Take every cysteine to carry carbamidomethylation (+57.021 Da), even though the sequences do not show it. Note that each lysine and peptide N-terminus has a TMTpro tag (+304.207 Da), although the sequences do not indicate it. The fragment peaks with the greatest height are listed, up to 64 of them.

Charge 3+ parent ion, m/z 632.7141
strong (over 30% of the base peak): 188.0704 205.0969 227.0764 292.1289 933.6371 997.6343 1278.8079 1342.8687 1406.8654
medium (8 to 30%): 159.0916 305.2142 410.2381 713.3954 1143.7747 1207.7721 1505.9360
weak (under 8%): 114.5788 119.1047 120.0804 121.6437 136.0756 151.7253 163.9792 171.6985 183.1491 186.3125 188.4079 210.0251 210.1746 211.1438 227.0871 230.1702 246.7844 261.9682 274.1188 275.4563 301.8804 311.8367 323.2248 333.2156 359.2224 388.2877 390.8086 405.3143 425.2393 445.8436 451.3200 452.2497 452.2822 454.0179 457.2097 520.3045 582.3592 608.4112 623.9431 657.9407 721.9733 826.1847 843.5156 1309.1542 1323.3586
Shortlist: {"M[+15.9949]LKPLAQVVSW": "very strong, 99%"}
Modifications: oxidation on M1 | Calculated mass: 1895.1200 Da | Precursor mass error: +0.3 ppm | Explained intensity: 63% | Cleavages seen: 8 of 10 | Neutral mass: 1895.120 Da
Marked peaks:
159.0916 immonium W
183.1491 int(PL-CO)
205.0969 y1+
211.1438 int(PL)
274.1188 y2-H2O+
292.1289 y2+
305.2142 intact tag
410.2381 int(PLAQ)
452.2497 b1+
933.6371 b3-CH4SO+
997.6343 b3+
1143.7747 b5-CH4SO+
1207.7721 b5+
1278.8079 b6+
1342.8687 b7-CH4SO+
1406.8654 b7+
1505.9360 b8+

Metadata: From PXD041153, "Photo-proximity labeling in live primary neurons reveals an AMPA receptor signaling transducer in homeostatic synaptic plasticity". Species sampled: Rattus norvegicus. Sample details: material: primary neurons. enzyme=trypsin. Acquisition instrument: Orbitrap Exploris 480. Fragment m/z values are singly charged equivalents where a charge could be assigned, and as recorded otherwise.